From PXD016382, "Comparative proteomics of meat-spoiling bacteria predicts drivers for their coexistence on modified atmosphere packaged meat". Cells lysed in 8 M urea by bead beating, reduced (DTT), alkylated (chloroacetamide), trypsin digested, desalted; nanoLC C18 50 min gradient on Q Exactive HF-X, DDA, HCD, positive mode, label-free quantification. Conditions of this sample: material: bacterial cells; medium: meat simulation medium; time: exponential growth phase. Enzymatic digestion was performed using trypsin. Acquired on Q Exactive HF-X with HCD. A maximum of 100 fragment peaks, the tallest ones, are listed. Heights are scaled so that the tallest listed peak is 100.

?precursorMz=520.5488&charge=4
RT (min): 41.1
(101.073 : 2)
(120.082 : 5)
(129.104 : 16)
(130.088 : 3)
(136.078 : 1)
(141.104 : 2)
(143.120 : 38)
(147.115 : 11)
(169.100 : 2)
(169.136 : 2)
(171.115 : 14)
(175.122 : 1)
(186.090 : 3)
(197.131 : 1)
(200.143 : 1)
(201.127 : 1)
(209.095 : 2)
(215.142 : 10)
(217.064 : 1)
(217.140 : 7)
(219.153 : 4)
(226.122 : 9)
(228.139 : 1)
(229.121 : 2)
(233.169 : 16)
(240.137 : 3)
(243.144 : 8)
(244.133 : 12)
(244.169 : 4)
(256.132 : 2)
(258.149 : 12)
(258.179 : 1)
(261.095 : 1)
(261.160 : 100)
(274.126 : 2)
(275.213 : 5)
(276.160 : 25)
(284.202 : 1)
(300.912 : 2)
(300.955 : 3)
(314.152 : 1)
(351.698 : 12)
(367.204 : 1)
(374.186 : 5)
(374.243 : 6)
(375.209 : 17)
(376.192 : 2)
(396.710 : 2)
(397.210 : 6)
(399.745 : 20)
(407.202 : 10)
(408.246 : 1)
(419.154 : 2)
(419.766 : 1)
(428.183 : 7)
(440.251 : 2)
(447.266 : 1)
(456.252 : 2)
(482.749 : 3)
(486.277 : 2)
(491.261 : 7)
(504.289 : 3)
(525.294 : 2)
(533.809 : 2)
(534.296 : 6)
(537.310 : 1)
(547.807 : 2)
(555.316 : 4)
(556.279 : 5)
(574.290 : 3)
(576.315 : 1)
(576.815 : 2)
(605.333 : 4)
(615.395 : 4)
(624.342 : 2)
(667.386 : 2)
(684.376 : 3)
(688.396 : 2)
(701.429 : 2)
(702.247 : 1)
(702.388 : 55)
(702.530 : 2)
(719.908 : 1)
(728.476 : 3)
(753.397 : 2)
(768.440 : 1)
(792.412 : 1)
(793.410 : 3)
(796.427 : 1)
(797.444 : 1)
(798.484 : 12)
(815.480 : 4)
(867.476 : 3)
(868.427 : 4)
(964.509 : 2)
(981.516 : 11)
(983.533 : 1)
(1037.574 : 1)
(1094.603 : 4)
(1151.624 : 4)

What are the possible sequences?
- AVLDNKPVEANILPASGDKK (prob. 99%)

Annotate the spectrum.
147.115  y1
275.213  y2
447.266  y4
534.296  y5
605.333  y6
702.388  y7
351.698  y7++
815.480  y8
408.246  y8++
719.908  y14++
171.115  b2
284.202  b3
1037.574  b10
1151.624  b11
576.315  b11++
129.104  y1-H2O
130.088  y1-NH3
684.376  y7-H2O
624.342  b6-NH3
143.120  a2
256.132  internal PAS
428.183  internal PASGD
556.279  internal PASGDK
576.815  b11++ 13C

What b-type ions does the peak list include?
b2, b3, b10 and b11.

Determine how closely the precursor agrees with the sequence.
The error is +13.9 ppm relative to the theoretical m/z of 520.5416.